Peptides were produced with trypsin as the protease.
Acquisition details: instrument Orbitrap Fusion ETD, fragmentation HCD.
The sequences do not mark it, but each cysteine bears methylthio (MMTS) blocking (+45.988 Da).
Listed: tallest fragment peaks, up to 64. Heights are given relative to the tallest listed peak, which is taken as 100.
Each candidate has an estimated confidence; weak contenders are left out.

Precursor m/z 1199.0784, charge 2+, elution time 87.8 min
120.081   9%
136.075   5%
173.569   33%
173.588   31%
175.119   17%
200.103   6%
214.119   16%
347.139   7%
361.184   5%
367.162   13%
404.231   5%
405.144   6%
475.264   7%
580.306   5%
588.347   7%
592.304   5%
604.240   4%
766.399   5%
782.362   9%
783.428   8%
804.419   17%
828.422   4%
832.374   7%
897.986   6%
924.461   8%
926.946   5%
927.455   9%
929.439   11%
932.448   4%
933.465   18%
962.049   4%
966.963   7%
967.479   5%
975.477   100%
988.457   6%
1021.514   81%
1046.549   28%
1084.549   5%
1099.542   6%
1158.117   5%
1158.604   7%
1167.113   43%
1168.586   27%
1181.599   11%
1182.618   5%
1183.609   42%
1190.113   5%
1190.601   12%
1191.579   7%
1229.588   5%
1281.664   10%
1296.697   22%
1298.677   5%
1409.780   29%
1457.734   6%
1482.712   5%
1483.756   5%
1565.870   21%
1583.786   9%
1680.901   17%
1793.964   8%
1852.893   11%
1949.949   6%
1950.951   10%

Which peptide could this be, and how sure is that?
{"VNFSPPGDTSNLFPGTWYLER": "99%"}

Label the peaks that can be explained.
immonium F = 120.081, immonium Y = 136.075, y1 = 175.119, b2 = 214.119, b3 = 361.184, int(PPGD) = 367.162, y4 = 580.306, y5 = 766.399, y7 = 924.461, y16++ = 926.946, y16++ iso1 = 927.455, y17-NH3++ = 966.963, y17++ = 975.477, y8 = 1021.514, y9 = 1168.586, b12 = 1229.588, y10 = 1281.664, y12 = 1482.712, y13 = 1583.786, y16 = 1852.893, y17 = 1949.949, y17 iso1 = 1950.951

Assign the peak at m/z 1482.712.
Identity of m/z 1482.712: y12 - the last 12 residues (SNLFPGTWYLER), charge 1+.

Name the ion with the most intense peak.
The identity of the m/z 975.477 peak is y17++: the last 17 residues (PPGDTSNLFPGTWYLER), charge 2+.

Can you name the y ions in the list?
y1, y4, y5, y7, y8, y9, y10, y12, y13, y16 and y17.